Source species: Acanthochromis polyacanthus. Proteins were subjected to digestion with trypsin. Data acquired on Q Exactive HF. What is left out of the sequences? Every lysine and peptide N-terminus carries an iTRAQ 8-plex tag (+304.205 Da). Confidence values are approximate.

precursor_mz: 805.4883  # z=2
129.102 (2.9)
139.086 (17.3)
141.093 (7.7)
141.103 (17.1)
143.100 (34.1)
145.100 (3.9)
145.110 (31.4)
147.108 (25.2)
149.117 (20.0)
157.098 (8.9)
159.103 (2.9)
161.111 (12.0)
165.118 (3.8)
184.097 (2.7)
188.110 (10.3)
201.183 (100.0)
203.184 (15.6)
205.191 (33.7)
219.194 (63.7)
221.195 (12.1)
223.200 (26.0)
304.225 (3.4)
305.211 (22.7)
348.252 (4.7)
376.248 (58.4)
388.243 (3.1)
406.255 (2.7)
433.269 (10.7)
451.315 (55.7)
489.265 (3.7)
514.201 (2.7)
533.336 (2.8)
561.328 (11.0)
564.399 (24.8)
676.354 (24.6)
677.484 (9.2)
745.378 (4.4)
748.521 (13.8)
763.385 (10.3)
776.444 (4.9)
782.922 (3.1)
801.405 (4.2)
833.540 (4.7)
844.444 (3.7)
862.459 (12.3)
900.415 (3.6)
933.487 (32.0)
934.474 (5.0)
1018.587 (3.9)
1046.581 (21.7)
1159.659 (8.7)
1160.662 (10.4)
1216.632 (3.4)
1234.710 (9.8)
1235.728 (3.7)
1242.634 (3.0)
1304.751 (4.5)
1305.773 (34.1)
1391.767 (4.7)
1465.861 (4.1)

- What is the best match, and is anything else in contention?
  1. AGQDSVAILK (99%)

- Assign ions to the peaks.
  305.21 is intact tag; 348.25 is a1; 376.25 is b1; 433.27 is b2; 451.32 is y1; 533.34 is a3; 561.33 is b3; 564.40 is y2; 676.35 is b4; 677.48 is y3; 745.38 is b5-H2O; 748.52 is y4; 763.39 is b5; 844.44 is b6-H2O; 862.46 is b6; 933.49 is b7; 1046.58 is b8; 1159.66 is b9; 1160.66 is b9 M+1

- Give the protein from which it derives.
  Sodium/potassium-transporting ATPase subunit alpha (A0A3Q1G984), residues 422 to 431.

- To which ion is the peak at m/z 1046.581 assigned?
  You are looking at b8 at m/z 1046.581, which corresponds to the first 8 residues (AGQDSVAI), charge 1+.